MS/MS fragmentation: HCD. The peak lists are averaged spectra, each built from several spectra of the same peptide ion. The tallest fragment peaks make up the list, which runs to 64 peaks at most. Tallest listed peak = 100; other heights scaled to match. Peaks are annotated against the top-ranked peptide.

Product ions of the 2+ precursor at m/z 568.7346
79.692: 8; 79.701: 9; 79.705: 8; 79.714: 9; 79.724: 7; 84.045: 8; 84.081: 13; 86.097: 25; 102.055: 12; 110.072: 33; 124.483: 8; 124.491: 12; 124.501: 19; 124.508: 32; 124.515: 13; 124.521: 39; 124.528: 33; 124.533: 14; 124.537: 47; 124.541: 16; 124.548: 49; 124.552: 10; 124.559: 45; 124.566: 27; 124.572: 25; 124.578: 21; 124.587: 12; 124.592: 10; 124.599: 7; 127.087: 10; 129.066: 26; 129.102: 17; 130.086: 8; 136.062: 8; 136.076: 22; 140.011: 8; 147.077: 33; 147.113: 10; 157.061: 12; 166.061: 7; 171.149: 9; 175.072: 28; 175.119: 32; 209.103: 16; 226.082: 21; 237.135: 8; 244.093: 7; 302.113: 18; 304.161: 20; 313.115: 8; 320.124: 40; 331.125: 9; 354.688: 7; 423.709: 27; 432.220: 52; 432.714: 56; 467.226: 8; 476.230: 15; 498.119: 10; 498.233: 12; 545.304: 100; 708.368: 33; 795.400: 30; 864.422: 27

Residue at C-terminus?
It is arginine (R).

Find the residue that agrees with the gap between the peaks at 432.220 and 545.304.
The gap comes to 113.084. The residue that fits is leucine or isoleucine (L/I), residue mass 113.084.

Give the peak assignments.
84.045: imm(E-18); 86.097: imm(L/I); 102.055: imm(E); 136.076: imm(Y); 147.077: a2; 157.061: b2-18; 175.072: b2; 175.119: y1; 244.093: b3-98; 304.161: y2; 331.125: b4-98; 354.688: y5^2; 432.220: y3; 432.714: y7-98^2; 476.230: y8-98^2; 545.304: y4; 708.368: y5; 795.400: y6; 864.422: y7-98

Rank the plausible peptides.
SSS(ph)SYLQER
Certainty: good, 95%
Runners-up: nothing close

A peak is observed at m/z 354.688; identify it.
The peak at m/z 354.688 is assigned to y5^2, which represents the last 5 residues (YLQER), charge 2+.

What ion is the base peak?
The peak at m/z 545.304 is the ion y4, which here means the last 4 residues (LQER), charge 1+.